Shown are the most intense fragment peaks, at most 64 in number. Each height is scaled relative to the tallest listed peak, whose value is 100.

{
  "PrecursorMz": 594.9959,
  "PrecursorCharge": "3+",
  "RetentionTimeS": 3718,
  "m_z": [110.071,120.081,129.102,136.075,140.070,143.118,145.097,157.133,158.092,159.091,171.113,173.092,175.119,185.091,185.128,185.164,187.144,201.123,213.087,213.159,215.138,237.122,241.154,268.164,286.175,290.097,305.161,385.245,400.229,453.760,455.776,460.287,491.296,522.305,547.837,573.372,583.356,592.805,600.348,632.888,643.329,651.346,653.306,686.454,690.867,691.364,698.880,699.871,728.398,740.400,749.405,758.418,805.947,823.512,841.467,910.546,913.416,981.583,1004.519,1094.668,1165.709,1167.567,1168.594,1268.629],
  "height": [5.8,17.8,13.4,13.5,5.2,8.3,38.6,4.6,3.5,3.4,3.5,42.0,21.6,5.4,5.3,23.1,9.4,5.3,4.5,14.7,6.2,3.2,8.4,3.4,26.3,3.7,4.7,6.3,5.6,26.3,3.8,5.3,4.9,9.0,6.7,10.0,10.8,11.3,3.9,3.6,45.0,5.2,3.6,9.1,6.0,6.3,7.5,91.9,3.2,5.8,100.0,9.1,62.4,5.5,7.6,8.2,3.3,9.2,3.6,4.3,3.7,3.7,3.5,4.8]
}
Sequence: TAIVLTYDRVESLFR
Est. probability: 99%
Elemental formula: C81H131N21O24
Theoretical neutral mass: 1781.9676 Da
Matched intensity: 77%
Cleavages seen: 10 of 14
Protein match: Exostosin-2 (EXT2, Q93063)
Residues: 457-471
Order not shown by the fragments: Y7-D8, R9-V10, S12-F14
What each peak is: y1 = 175.119, y4 = 522.305, y5 = 651.346, y7^2+ = 453.760, y9^2+ = 592.805, y10^2+ = 643.329, y11^2+ = 699.871, y12^2+ = 749.405, y13^2+ = 805.947, y14^2+ = 841.467, b2 = 173.092, b3 = 286.175, b4 = 385.245, y1-NH3 = 158.092, y2-NH3 = 305.161, y8-NH3 = 1004.519, y9-NH3 = 1167.567, y10-NH3 = 1268.629, y11-H2O^2+ = 690.867, y11-NH3^2+ = 691.364, y12-H2O^2+ = 740.400, b3-H2O = 268.164, a2 = 145.097, AI-CO internal = 157.133, AI internal = 185.128, IV-CO internal = 185.164, LT-CO internal = 187.144, SL internal = 201.123, IV internal = 213.159, LT internal = 215.138, imm. F = 120.081, imm. Y = 136.075

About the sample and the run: Sample origin: Homo sapiens. The fragments were produced by HCD.